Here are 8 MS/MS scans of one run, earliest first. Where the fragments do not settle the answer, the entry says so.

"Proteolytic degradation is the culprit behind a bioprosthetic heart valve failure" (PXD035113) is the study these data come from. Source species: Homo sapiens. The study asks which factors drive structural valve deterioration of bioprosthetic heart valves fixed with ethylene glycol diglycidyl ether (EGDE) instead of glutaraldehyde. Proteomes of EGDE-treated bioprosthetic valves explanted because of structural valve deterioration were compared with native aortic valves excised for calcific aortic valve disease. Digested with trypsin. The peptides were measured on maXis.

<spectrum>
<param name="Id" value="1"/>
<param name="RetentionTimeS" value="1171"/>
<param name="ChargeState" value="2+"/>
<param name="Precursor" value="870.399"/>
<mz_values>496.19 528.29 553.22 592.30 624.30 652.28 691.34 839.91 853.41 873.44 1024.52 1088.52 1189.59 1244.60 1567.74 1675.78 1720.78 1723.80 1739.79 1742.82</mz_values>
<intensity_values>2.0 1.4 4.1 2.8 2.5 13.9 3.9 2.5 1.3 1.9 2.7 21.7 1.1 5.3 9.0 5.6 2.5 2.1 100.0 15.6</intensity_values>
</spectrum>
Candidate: [Carbamidomethyl]-DWHGVPGQVDAAM[Oxidation]AGR, probability 0.20 or D[Carbamidomethyl]WHGVPGQVDAAM[Oxidation]AGR, probability 0.10 or something else, probability 0.70
Matched peaks, taking the likeliest candidate:
496.19 b3
528.29 y6-CH4SO
553.22 b4
652.28 b5
691.34 y14²⁺
1024.52 y11-CH4SO
1088.52 y11
1244.60 y13
1567.74 y15
1739.79 precursor

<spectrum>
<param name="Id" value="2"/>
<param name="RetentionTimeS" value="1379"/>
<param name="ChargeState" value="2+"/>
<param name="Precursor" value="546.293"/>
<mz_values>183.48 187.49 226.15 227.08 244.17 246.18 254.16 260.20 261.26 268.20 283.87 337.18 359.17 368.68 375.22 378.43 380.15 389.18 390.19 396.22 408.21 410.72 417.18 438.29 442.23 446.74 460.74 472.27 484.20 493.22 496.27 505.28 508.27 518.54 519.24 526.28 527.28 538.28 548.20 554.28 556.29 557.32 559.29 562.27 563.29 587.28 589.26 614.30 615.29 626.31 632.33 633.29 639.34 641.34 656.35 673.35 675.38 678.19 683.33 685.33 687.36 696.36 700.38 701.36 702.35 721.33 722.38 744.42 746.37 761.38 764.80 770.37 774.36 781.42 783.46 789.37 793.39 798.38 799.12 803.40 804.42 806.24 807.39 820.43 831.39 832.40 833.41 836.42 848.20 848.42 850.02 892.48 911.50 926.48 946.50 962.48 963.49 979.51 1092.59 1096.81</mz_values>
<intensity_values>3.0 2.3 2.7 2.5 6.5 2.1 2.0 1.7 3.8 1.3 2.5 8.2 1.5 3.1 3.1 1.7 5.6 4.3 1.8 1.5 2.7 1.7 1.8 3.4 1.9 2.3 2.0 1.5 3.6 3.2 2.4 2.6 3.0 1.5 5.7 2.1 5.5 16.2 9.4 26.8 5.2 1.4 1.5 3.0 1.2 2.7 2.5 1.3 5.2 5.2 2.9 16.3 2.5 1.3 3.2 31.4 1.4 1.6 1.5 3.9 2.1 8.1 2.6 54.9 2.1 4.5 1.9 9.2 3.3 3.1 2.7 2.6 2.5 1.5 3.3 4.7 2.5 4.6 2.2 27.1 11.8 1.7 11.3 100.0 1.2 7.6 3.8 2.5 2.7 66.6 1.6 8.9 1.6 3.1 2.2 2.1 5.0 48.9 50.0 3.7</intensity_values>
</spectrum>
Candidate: not identified

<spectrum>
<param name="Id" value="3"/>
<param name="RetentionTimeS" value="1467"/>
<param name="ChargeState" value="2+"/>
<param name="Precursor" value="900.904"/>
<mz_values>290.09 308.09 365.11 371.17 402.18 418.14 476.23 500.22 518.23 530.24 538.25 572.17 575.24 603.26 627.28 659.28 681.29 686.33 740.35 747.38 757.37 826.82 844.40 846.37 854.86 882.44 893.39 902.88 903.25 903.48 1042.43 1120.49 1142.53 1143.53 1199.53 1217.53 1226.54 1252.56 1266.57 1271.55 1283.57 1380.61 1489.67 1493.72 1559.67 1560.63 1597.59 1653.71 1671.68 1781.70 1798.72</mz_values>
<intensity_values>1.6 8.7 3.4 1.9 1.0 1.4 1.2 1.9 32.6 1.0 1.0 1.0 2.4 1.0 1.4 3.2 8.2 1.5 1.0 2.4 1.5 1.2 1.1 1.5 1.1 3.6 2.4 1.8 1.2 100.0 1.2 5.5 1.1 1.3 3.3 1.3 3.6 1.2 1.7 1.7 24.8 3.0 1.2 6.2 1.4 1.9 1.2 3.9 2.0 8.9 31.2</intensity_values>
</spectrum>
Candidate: [Carbamidomethyl]-AIC[Carbamidomethyl]QEGKFEYPIC[Carbamidomethyl]E, probability 0.70 or something else, probability 0.30
Matched peaks:
308.09 y2
371.17 internal-PIC[Carbamidomethyl]
402.18 b3
500.22 y4-H2O
518.23 y4
530.24 b4
627.28 y10-H2O²⁺
659.28 b5
681.29 y5
844.40 b7
1120.49 b9
1142.53 y9
1143.53 y9 iso1
1266.57 b10-NH3
1271.55 y10
1283.57 b10
1380.61 b11
1493.72 b12
1559.67 y12
1653.71 b13

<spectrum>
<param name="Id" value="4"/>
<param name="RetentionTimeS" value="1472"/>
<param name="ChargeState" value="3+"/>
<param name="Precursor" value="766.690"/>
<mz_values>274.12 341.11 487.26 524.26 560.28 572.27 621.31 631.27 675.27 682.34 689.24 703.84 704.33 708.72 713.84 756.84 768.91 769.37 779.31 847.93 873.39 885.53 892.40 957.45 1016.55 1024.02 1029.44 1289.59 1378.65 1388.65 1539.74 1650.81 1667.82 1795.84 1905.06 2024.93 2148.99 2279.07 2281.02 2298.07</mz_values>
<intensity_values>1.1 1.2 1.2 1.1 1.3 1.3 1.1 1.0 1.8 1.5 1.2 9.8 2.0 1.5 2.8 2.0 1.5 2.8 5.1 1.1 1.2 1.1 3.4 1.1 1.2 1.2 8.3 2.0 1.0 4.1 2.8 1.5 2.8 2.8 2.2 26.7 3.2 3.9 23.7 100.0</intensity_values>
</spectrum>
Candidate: C[Carbamidomethyl]LN[Deamidated]NQQLHFLHIGSC[Carbamidomethyl]QDGR, probability 0.50 or C[Carbamidomethyl]LNN[Deamidated]QQLHFLHIGSC[Carbamidomethyl]QDGR, probability 0.30 or C[Carbamidomethyl]LNNQ[Deamidated]QLHFLHIGSC[Carbamidomethyl]QDGR, probability 0.10
Matched peaks, taking the likeliest candidate:
274.12 b2
703.84 b11²⁺
713.84 y12²⁺
779.31 y7
892.40 y8
1029.44 y9
1289.59 y11
1388.65 b11-H2O
1539.74 y13
1667.82 y14
1795.84 y15
2024.93 y17

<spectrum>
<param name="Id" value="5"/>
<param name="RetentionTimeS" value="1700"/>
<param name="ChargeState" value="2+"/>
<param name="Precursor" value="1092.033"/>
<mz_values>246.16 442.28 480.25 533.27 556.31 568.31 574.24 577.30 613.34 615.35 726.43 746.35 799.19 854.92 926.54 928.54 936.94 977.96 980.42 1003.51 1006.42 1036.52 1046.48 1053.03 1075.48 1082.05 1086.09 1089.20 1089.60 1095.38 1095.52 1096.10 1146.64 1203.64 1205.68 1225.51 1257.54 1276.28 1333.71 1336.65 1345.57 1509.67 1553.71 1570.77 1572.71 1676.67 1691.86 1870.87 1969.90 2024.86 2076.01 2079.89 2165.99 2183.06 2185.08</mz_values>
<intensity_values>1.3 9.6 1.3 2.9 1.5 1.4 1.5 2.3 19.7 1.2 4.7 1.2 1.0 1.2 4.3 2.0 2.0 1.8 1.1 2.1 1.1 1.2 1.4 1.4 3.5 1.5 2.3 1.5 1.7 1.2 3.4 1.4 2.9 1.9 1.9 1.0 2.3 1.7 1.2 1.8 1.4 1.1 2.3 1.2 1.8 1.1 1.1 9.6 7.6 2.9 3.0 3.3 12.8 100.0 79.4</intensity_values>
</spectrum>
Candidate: NVVYTC[Carbamidomethyl]NE[Carbamidomethyl]GYSLIGNPVAR, probability 0.30 or [Carbamidomethyl]-NVVYTC[Carbamidomethyl]NEGYSLIGNPVAR, probability 0.25 or something else, probability 0.45
Matched peaks, taking the likeliest candidate:
246.16 y2
442.28 y4
556.31 y5
577.30 b5
613.34 y6
726.43 y7
926.54 y9
1089.60 y10
1146.64 y11
1257.54 b10
1553.71 b13-NH3
1870.87 y16
2183.06 precursor

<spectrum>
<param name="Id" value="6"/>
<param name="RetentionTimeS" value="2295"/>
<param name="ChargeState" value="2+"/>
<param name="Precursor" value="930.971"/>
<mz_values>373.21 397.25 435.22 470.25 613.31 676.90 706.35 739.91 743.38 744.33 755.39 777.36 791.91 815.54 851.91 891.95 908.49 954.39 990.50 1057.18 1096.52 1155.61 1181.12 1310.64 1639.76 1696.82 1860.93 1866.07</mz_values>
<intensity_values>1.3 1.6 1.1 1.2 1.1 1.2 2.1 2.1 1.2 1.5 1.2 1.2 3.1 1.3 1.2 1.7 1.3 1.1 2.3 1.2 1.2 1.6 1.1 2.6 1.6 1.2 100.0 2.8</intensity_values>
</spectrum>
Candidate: ALVEGVDQLFTDYQIK with a sodium ion in place of a proton (+21.982 Da) (unlocalised), probability 0.40 or something else, probability 0.60
Matched peaks:
435.22 b4
706.35 b7
1155.61 y9
1310.64 b12
1696.82 b15-H2O
1860.93 precursor

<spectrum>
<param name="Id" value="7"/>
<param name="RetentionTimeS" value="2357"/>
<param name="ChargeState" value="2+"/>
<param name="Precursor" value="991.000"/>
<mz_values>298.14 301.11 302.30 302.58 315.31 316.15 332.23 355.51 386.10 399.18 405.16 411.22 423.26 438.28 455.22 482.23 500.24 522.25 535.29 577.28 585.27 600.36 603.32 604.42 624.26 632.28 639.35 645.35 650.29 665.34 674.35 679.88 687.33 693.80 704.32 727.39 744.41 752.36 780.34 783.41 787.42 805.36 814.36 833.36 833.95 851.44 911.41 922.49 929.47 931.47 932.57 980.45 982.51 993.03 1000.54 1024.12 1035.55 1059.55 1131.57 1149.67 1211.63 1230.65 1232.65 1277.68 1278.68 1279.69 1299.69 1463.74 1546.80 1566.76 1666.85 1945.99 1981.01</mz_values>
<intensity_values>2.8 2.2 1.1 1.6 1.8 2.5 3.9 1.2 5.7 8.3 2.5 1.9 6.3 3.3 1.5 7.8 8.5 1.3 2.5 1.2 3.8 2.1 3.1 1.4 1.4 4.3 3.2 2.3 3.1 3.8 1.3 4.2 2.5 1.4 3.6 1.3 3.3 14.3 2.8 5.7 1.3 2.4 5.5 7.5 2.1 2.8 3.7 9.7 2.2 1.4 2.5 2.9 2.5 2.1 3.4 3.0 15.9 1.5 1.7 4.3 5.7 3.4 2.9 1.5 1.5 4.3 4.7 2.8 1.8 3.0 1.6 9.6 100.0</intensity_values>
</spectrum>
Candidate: DSITTWEILAVSMSDK[Carbamidomethyl]K, probability 0.60 or DSITTWEILAVSMSDKK[Carbamidomethyl], probability 0.05 or something else, probability 0.35
Matched peaks, taking the likeliest candidate:
298.14 b3-H2O
316.15 b3
332.23 y2
399.18 b4-H2O
500.24 b5-H2O
639.35 y11²⁺
665.34 y5
704.32 b6
752.36 y6
833.36 b7
851.44 y7
1035.55 y9
1059.55 b9
1211.63 b11-H2O
1277.68 y11
1278.68 y11 iso1
1463.74 y12
1546.80 y13-H2O
1981.01 precursor

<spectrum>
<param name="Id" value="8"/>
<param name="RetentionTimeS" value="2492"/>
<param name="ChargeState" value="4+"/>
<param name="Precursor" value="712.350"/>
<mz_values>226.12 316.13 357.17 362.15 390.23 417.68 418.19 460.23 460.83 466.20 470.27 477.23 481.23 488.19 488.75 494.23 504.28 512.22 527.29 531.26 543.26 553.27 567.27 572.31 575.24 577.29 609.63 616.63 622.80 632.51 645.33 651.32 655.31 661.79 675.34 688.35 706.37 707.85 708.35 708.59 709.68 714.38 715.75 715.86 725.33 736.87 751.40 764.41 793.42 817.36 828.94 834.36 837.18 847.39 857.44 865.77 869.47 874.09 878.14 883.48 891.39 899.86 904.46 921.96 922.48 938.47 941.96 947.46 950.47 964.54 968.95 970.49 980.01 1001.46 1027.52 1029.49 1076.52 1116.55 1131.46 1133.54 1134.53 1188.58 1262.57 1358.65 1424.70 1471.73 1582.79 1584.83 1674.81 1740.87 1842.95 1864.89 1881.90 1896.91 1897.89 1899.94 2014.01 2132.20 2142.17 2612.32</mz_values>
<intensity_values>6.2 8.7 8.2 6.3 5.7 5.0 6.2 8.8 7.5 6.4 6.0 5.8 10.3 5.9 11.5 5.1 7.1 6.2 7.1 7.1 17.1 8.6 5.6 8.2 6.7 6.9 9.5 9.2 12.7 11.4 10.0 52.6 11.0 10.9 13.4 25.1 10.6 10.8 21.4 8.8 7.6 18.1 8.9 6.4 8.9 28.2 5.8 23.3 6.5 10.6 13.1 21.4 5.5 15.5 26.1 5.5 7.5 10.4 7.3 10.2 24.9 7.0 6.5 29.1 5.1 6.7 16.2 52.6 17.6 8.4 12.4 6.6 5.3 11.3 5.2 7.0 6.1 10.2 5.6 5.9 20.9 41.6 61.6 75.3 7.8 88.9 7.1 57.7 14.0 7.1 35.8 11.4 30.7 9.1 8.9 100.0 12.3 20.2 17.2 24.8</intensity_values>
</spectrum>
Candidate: SM[Oxidation]GGKEDLIWELLNQAQEHFGK[Carbamidomethyl]DK, probability 0.15 or SM[Oxidation]GGKEDLIWELLNQAQEH[Carbamidomethyl]FGKDK, probability 0.10 or SM[Oxidation]GGKEDLIWELLNQAQEHFGKD[Carbamidomethyl]K, probability 0.05 or something else, probability 0.70
Matched peaks, taking the likeliest candidate:
316.13 internal-WE
417.68 b8²⁺
466.20 internal-AQEH
504.28 y4
567.27 b10²⁺
622.80 y10²⁺
707.85 precursor-H2O⁴⁺
834.36 b8
857.44 y14²⁺
941.96 y15-NH3²⁺
947.46 b9
950.47 y15²⁺
1116.55 y9
1133.54 b10
1262.57 b11
1358.65 y11
1471.73 y12
1584.83 y13
1881.90 y15-H2O
1899.94 y15
2612.32 y22